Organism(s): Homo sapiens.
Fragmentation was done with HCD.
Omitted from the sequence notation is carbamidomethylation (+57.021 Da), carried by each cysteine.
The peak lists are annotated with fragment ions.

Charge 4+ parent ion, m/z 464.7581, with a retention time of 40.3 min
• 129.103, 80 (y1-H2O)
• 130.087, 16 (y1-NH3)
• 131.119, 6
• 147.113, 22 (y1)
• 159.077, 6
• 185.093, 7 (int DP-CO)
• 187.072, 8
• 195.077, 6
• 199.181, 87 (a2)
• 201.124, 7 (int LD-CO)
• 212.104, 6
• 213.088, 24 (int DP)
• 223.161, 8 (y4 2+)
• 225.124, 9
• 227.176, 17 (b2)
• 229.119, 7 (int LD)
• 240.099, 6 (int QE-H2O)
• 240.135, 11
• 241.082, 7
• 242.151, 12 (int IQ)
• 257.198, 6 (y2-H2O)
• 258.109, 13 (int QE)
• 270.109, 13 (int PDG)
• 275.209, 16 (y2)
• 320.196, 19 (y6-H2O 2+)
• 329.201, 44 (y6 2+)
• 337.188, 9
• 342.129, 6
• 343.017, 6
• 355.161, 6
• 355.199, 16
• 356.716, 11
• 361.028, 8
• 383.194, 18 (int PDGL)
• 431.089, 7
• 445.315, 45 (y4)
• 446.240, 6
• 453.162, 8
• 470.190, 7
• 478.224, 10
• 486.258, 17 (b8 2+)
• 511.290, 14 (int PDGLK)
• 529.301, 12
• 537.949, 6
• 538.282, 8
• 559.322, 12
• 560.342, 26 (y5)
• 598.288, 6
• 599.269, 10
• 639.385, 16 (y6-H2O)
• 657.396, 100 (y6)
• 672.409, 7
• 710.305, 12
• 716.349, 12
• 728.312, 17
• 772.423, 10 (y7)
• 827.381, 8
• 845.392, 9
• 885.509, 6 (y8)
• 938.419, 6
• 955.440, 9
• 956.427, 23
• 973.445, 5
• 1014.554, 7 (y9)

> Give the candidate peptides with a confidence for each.
* IIQETEKELDPDGLKK | confident, 99%

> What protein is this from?
Protein OS-9 (OS9, Q13438), residues 467 to 482.

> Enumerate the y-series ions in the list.
y1, y2, y4, y5, y6, y7, y8 and y9.

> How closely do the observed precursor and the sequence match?
Theoretical m/z 464.7557; mass error +5.1 ppm.